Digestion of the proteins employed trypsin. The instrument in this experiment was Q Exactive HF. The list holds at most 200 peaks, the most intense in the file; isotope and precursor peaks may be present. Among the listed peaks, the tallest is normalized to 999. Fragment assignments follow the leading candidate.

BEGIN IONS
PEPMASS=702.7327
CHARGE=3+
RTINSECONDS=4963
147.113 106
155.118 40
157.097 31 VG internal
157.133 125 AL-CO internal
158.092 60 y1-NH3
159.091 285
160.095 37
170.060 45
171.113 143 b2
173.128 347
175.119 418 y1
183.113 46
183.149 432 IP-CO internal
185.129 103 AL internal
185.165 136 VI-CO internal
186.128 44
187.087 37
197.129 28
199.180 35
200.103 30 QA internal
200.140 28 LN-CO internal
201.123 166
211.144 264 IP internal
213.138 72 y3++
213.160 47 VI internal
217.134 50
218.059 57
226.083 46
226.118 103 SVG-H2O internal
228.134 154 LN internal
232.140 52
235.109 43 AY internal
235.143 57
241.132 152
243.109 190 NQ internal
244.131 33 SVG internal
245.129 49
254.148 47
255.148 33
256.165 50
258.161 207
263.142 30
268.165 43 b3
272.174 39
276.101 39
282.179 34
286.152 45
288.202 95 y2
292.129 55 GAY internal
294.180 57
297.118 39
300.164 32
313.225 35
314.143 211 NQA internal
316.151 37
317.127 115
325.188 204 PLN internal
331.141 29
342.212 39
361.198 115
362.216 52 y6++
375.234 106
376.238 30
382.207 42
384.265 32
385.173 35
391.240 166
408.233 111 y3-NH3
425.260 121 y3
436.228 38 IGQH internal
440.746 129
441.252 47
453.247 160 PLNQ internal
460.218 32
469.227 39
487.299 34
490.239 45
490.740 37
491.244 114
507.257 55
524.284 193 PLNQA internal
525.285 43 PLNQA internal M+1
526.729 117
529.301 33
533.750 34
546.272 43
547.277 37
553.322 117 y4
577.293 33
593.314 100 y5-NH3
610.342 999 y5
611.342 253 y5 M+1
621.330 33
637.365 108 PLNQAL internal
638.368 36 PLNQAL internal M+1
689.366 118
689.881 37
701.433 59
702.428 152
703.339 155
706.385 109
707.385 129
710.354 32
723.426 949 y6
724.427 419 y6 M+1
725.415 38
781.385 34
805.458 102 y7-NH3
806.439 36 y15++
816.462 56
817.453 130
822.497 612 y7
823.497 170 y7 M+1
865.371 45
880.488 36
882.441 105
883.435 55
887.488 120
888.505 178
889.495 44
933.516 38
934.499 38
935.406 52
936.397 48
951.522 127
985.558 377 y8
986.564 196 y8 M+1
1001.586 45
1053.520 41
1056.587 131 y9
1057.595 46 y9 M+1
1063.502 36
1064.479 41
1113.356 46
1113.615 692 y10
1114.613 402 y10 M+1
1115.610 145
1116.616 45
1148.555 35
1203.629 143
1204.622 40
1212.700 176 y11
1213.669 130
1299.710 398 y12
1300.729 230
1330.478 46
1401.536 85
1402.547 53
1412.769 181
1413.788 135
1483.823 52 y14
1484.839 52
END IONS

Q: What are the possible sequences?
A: GIPLNQALSVGAYVIGQHLR
P(correct): 99%
Likely co-fragmented peptide: SLSDLADTLLAQR (2+, m/z 701.88): b2 201.123, y4 487.299, y6 701.433, y7 816.462, y8 887.488, y10 1115.610